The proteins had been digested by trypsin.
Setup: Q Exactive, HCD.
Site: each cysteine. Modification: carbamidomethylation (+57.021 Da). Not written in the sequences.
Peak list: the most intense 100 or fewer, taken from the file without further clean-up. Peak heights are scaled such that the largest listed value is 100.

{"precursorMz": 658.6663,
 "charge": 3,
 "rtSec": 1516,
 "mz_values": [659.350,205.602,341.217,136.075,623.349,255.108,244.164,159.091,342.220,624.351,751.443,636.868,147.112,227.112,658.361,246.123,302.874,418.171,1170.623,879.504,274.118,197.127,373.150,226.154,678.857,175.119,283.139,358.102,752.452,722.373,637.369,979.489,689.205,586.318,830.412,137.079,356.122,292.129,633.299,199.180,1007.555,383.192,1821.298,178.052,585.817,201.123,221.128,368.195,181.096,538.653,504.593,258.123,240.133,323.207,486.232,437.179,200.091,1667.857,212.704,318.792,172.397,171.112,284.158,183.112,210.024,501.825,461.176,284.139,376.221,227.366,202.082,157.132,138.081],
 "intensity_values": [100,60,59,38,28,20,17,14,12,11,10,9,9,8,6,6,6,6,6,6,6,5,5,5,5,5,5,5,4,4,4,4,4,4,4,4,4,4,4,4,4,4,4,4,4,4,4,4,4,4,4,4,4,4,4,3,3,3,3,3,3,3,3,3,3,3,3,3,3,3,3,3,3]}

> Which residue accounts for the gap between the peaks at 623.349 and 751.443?
The residue matching the gap of 128.094 is lysine (K), residue mass 128.095.

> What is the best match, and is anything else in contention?
GTSLMQWYQQKPGQPPK
Certainty: high, 99%

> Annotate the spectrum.
| m/z | ion |
|---|---|
| 136.075 | imm. Y |
| 137.079 | imm. Y M+1 |
| 147.112 | y(1) |
| 159.091 | imm. W |
| 171.112 | y(3)++ |
| 183.112 | int SL-H2O |
| 201.123 | int SL |
| 226.154 | y(2)-H2O |
| 244.164 | y(2) |
| 283.139 | int PGQ |
| 292.129 | int YQ |
| 323.207 | y(3)-H2O |
| 341.217 | y(3) |
| 342.220 | y(3) M+1 |
| 376.221 | y(7)++ |
| 585.817 | y(10)++ |
| 586.318 | y(10)++ M+1 |
| 623.349 | y(6) |
| 624.351 | y(6) M+1 |
| 678.857 | y(11)++ |
| 751.443 | y(7) |
| 752.452 | y(7) M+1 |
| 879.504 | y(8) |
| 1007.555 | y(9) |
| 1170.623 | y(10) |

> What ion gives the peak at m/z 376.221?
mz=376.221; ion=y(7)++; description=the last 7 residues (KPGQPPK), charge 2+